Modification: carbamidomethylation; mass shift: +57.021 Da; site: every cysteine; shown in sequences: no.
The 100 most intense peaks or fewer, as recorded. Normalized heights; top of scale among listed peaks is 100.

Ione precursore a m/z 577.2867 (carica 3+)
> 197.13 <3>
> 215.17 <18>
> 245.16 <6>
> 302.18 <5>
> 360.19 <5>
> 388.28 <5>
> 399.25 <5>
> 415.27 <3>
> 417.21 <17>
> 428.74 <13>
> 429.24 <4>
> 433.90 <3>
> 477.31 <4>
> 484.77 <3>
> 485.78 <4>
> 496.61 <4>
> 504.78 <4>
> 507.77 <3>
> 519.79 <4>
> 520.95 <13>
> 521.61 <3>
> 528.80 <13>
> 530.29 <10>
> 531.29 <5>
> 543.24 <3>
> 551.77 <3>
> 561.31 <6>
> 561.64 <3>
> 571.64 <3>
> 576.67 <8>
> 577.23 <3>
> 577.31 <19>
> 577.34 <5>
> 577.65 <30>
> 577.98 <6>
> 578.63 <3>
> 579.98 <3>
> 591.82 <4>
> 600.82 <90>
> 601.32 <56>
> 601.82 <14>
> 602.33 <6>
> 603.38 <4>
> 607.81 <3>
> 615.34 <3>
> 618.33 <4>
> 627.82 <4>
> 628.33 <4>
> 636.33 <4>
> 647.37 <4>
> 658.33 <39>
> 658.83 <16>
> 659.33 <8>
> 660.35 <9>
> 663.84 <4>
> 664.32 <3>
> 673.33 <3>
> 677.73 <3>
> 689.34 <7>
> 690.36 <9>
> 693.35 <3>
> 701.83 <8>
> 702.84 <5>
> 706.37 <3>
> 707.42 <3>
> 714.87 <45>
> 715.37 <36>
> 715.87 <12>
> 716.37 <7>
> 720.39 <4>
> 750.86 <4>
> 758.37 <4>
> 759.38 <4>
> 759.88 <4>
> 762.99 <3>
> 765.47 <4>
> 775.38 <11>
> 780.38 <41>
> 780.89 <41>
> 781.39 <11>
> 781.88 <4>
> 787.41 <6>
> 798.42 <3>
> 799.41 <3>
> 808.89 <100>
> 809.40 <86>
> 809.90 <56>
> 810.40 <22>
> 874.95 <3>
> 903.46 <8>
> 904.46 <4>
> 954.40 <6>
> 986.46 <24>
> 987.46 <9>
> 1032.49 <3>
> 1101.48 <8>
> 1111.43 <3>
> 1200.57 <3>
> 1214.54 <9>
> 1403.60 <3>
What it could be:
1) LGMLDPAEKDEKGMPV | 0.99
PTMs: none
Elemental formula: C74H124N18O25S2
Error: -2.5 ppm
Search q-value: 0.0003
Taxon: Homo sapiens
Observed mass: 1728.838 Da
Cleavage: one end was not made by the enzyme
Peaks accounted for:
| m/z | ion |
|---|---|
| 215.17 | y2 |
| 660.35 | y6 |
| 775.38 | y7 |
| 903.46 | y8 |
| 1032.49 | y9 |
| 1200.57 | y11 |
| 658.33 | y12(2+) |
| 714.87 | y13(2+) |
| 780.38 | y14(2+) |
| 520.95 | y14(3+) |
| 808.89 | y15(2+) |
| 302.18 | b3 |
| 415.27 | b4 |
| 530.29 | b5 |
| 664.32 | b12(2+) |
| 904.46 | y8 M+1 |

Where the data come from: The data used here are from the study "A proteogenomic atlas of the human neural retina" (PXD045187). Organism: Homo sapiens. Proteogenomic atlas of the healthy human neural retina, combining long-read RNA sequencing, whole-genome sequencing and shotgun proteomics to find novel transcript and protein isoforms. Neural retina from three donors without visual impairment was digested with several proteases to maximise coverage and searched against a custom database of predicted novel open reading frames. Experimental condition: material: neural retina; clinical group: healthy (no visual impairment). Proteins were proteolysed with chymotrypsin. Instrument for these spectra: timsTOF Pro 2. Fragments were measured at unit resolution, so match them within 0.5 m/z.